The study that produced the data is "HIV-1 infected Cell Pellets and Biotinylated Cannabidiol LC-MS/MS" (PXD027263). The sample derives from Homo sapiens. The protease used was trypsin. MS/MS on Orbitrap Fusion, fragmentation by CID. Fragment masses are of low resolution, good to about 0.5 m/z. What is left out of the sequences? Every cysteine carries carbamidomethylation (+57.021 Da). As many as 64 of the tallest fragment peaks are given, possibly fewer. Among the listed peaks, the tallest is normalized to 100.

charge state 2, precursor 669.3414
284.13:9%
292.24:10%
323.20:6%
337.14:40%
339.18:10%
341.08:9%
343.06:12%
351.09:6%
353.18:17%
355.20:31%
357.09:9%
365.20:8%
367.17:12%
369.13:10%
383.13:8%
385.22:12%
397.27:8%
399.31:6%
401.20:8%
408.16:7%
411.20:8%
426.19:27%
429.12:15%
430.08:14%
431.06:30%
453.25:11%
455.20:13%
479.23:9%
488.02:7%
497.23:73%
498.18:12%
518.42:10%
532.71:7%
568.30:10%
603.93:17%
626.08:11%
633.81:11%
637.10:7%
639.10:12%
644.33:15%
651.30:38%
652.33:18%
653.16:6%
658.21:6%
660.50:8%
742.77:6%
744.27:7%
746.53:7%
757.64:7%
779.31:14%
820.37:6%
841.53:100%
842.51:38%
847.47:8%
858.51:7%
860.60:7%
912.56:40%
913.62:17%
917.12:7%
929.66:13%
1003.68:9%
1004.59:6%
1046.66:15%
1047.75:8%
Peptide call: AAPGEAPPELLCL
Match probability: 65%
Other possibilities: n/a
Explained peaks:
284.13:9% ?
292.24:10% y2
323.20:6% ?
337.14:40% ?
339.18:10% ?
341.08:9% ?
343.06:12% ?
351.09:6% ?
353.18:17% ?
355.20:31% ?
357.09:9% ?
365.20:8% ?
367.17:12% ?
369.13:10% ?
383.13:8% ?
385.22:12% ?
397.27:8% ?
399.31:6% ?
401.20:8% ?
408.16:7% b5-H2O
411.20:8% ?
426.19:27% b5
429.12:15% ?
430.08:14% ?
431.06:30% ?
453.25:11% ?
455.20:13% ?
479.23:9% b6-H2O
488.02:7% ?
497.23:73% b6
498.18:12% b6 13C
518.42:10% y4
532.71:7% ?
568.30:10% ?
603.93:17% ?
626.08:11% ?
633.81:11% ?
637.10:7% ?
639.10:12% ?
644.33:15% ?
651.30:38% ?
652.33:18% ?
653.16:6% ?
658.21:6% ?
660.50:8% parent-H2O^2
742.77:6% ?
744.27:7% ?
746.53:7% ?
757.64:7% ?
779.31:14% ?
820.37:6% b9
841.53:100% y7
842.51:38% y7 13C
847.47:8% ?
858.51:7% ?
860.60:7% ?
912.56:40% y8
913.62:17% y8 13C
917.12:7% ?
929.66:13% ?
1003.68:9% ?
1004.59:6% ?
1046.66:15% b11
1047.75:8% b11 13C